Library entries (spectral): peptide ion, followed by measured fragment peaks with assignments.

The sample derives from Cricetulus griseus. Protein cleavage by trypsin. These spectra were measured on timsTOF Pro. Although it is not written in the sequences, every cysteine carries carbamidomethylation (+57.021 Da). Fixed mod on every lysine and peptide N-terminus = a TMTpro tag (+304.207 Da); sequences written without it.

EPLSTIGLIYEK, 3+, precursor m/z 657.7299
m/z: 104.0530 | I: 10
m/z: 115.0790 | I: 4
m/z: 120.0820 | I: 35
m/z: 136.0760 | I: 39 = Y immonium
m/z: 153.0920 | I: 4
m/z: 157.1310 | I: 4
m/z: 159.0800 | I: 5
m/z: 175.1180 | I: 16
m/z: 187.1390 | I: 4
m/z: 203.0820 | I: 7
m/z: 227.1300 | I: 5
m/z: 231.1020 | I: 6
m/z: 237.0940 | I: 5
m/z: 253.2420 | I: 63
m/z: 255.2500 | I: 83
m/z: 259.2640 | I: 84
m/z: 263.2760 | I: 88
m/z: 265.2840 | I: 100
m/z: 281.1360 | I: 10
m/z: 285.2130 | I: 7
m/z: 305.2170 | I: 4 = whole tag
m/z: 315.1810 | I: 18
m/z: 333.1600 | I: 9
m/z: 337.2570 | I: 7
m/z: 341.1790 | I: 6
m/z: 365.2560 | I: 3
m/z: 369.1830 | I: 6
m/z: 371.1730 | I: 6
m/z: 433.2710 | I: 3
m/z: 434.2580 | I: 14 = b1
m/z: 451.3200 | I: 8 = y1
m/z: 459.3260 | I: 4
m/z: 532.3400 | I: 11
m/z: 561.3140 | I: 5
m/z: 564.4050 | I: 9
m/z: 580.3600 | I: 7 = y2
m/z: 607.3360 | I: 6
m/z: 619.3330 | I: 8
m/z: 637.3770 | I: 6
m/z: 644.3910 | I: 8 = b3
m/z: 659.4270 | I: 3
m/z: 664.3560 | I: 45
m/z: 675.3590 | I: 13
m/z: 677.4860 | I: 6
m/z: 713.4210 | I: 4 = b4-H2O
m/z: 731.4240 | I: 5 = b4
m/z: 732.4180 | I: 9
m/z: 734.3990 | I: 11
m/z: 743.4260 | I: 17 = y3
m/z: 746.4490 | I: 6
m/z: 749.4440 | I: 11
m/z: 776.5330 | I: 4
m/z: 777.4390 | I: 25
m/z: 806.4050 | I: 18
m/z: 814.4590 | I: 16 = b5-H2O
m/z: 832.4670 | I: 16 = b5
m/z: 842.4730 | I: 6
m/z: 856.5100 | I: 6 = y4
m/z: 881.4670 | I: 7
m/z: 904.5060 | I: 6
m/z: 935.4410 | I: 7
m/z: 979.5710 | I: 5
m/z: 1002.5800 | I: 13 = b7
m/z: 1064.4880 | I: 10
Confidence: 0.99

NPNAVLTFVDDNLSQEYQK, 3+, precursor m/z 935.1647
m/z: 120.0820 | I: 33 = F immonium
m/z: 136.0770 | I: 15 = Y immonium
m/z: 152.1090 | I: 11
m/z: 155.0940 | I: 5
m/z: 157.0950 | I: 5
m/z: 173.0910 | I: 6
m/z: 214.0700 | I: 6
m/z: 229.1400 | I: 7
m/z: 233.1300 | I: 8
m/z: 238.0990 | I: 6
m/z: 251.2500 | I: 82
m/z: 255.2480 | I: 85
m/z: 257.2580 | I: 100
m/z: 259.2640 | I: 96
m/z: 261.2720 | I: 74
m/z: 265.2840 | I: 91
m/z: 400.7360 | I: 5
m/z: 419.2580 | I: 7 = b1
m/z: 423.1950 | I: 7
m/z: 446.2280 | I: 5
m/z: 451.3150 | I: 19 = y1
m/z: 457.2580 | I: 25
m/z: 477.1970 | I: 5 = internal-FVDD
m/z: 490.7780 | I: 6
m/z: 498.7920 | I: 7
m/z: 571.3780 | I: 5
m/z: 572.3270 | I: 13
m/z: 579.3780 | I: 15 = y2
m/z: 581.3900 | I: 8
m/z: 630.3620 | I: 11 = b3
m/z: 701.3860 | I: 11 = b4
m/z: 709.3630 | I: 8
m/z: 719.3810 | I: 6
m/z: 742.4420 | I: 25 = y3
m/z: 764.4590 | I: 5
m/z: 788.5490 | I: 7
m/z: 800.4560 | I: 28 = b5
m/z: 871.4840 | I: 16 = y4
m/z: 878.4820 | I: 6
m/z: 913.5400 | I: 24 = b6
m/z: 917.4660 | I: 5
m/z: 954.5040 | I: 9
m/z: 958.0010 | I: 15
m/z: 996.5780 | I: 6 = b7-H2O
m/z: 999.5410 | I: 13 = y5
m/z: 1015.0340 | I: 5
m/z: 1015.6080 | I: 7
m/z: 1056.5660 | I: 5
m/z: 1063.0760 | I: 6
m/z: 1086.5649 | I: 14 = y6
m/z: 1132.6150 | I: 8
m/z: 1260.7140 | I: 5 = b9
m/z: 1384.7820 | I: 14
m/z: 1449.8700 | I: 7
m/z: 1698.9540 | I: 10
m/z: 1717.9020 | I: 30 = b13
m/z: 1804.9659 | I: 9 = b14
m/z: 1869.0800 | I: 97
m/z: 2027.0540 | I: 11
m/z: 2142.1340 | I: 28
m/z: 2237.1689 | I: 10
m/z: 2254.2170 | I: 11
m/z: 2354.8220 | I: 10
m/z: 2809.6079 | I: 10
Confidence: 0.99

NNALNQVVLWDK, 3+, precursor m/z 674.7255
m/z: 103.0530 | I: 3
m/z: 110.0730 | I: 5
m/z: 136.0630 | I: 9
m/z: 142.0650 | I: 5
m/z: 160.0970 | I: 4
m/z: 171.1490 | I: 4
m/z: 173.1470 | I: 4
m/z: 181.0600 | I: 3
m/z: 184.0720 | I: 3
m/z: 229.0950 | I: 11
m/z: 230.1710 | I: 3
m/z: 239.1520 | I: 4
m/z: 251.2080 | I: 59
m/z: 255.1050 | I: 3
m/z: 255.2480 | I: 59
m/z: 257.2560 | I: 86
m/z: 259.2620 | I: 94
m/z: 263.2730 | I: 91
m/z: 265.2820 | I: 100
m/z: 275.1760 | I: 4
m/z: 281.1900 | I: 11
m/z: 305.2160 | I: 10 = whole tag
m/z: 317.1760 | I: 15
m/z: 336.7260 | I: 3
m/z: 339.1770 | I: 6
m/z: 342.1820 | I: 3
m/z: 359.2150 | I: 5
m/z: 365.2200 | I: 7
m/z: 368.2050 | I: 4 = y3-NH3 2+
m/z: 419.2610 | I: 7 = b1
m/z: 451.1520 | I: 4
m/z: 451.3190 | I: 17 = y1
m/z: 490.2460 | I: 3
m/z: 498.7900 | I: 4
m/z: 505.3130 | I: 3
m/z: 521.2850 | I: 6
m/z: 532.3270 | I: 3 = y6 2+
m/z: 533.3000 | I: 31 = b2
m/z: 559.2680 | I: 4
m/z: 566.3470 | I: 34 = y2
m/z: 576.3260 | I: 10
m/z: 591.2290 | I: 2
m/z: 603.3430 | I: 5
m/z: 604.3350 | I: 74 = b3
m/z: 689.4220 | I: 5 = a4
m/z: 699.3890 | I: 3
m/z: 716.4150 | I: 3
m/z: 717.4200 | I: 54 = b4
m/z: 724.3760 | I: 2
m/z: 752.4260 | I: 34 = y3
m/z: 775.5680 | I: 3
m/z: 831.4630 | I: 42 = b5
m/z: 848.5080 | I: 8
m/z: 865.5120 | I: 22 = y4
m/z: 895.4950 | I: 3
m/z: 931.5290 | I: 3 = a6
m/z: 944.4920 | I: 5
m/z: 959.5200 | I: 51 = b6
m/z: 964.5820 | I: 21 = y5
m/z: 1030.6090 | I: 5
m/z: 1039.5460 | I: 3
m/z: 1058.5780 | I: 2
m/z: 1059.5950 | I: 9
m/z: 1173.6660 | I: 3
Confidence: 0.99

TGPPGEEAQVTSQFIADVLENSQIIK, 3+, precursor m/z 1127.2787
m/z: 102.0570 | I: 4
m/z: 120.0810 | I: 9 = F immonium
m/z: 155.0830 | I: 7 = internal-GP
m/z: 174.0880 | I: 4
m/z: 187.0820 | I: 5
m/z: 201.1210 | I: 9 = internal-VT
m/z: 253.2410 | I: 40
m/z: 255.2490 | I: 53
m/z: 257.2530 | I: 56
m/z: 261.2700 | I: 54
m/z: 263.2760 | I: 39
m/z: 267.2900 | I: 41
m/z: 285.1580 | I: 4
m/z: 345.2250 | I: 6
m/z: 365.2120 | I: 5
m/z: 395.1900 | I: 4
m/z: 399.2330 | I: 10
m/z: 406.2640 | I: 4 = b1
m/z: 451.3210 | I: 24 = y1
m/z: 463.2840 | I: 5 = b2
m/z: 564.4020 | I: 34 = y2
m/z: 577.2980 | I: 6
m/z: 586.7990 | I: 5
m/z: 625.3710 | I: 6
m/z: 635.3330 | I: 5
m/z: 677.3460 | I: 5
m/z: 677.4860 | I: 15 = y3
m/z: 686.8520 | I: 5
m/z: 763.3490 | I: 4
m/z: 784.8900 | I: 5
m/z: 805.5440 | I: 16 = y4
m/z: 843.4470 | I: 18 = b6
m/z: 862.4280 | I: 6
m/z: 867.9420 | I: 6
m/z: 892.5770 | I: 13 = y5
m/z: 972.4980 | I: 15 = b7
m/z: 1006.6170 | I: 21 = y6
m/z: 1043.5360 | I: 19 = b8
m/z: 1060.5620 | I: 6
m/z: 1117.6350 | I: 5 = y7-H2O
m/z: 1121.9380 | I: 5
m/z: 1135.6670 | I: 12 = y7
m/z: 1171.5840 | I: 29 = b9
m/z: 1178.6090 | I: 4
m/z: 1248.7430 | I: 15 = y8
m/z: 1260.7330 | I: 8
m/z: 1270.6580 | I: 61 = b10
m/z: 1371.7209 | I: 35 = b11
m/z: 1422.7100 | I: 14
m/z: 1440.7300 | I: 15 = b12-H2O
m/z: 1457.6930 | I: 9
m/z: 1516.8280 | I: 7 = y11-NH3
m/z: 1569.8010 | I: 10 = b13-NH3
m/z: 1586.7960 | I: 11 = b13
m/z: 1715.8790 | I: 13 = b14-H2O
m/z: 1733.8730 | I: 100 = b14
m/z: 1793.9840 | I: 4
m/z: 1846.9410 | I: 31 = b15
m/z: 1918.9750 | I: 10
m/z: 2016.0490 | I: 7
m/z: 2032.0811 | I: 10
m/z: 2132.0869 | I: 7 = b18
m/z: 2251.2200 | I: 5
m/z: 2576.2810 | I: 6
Confidence: 0.99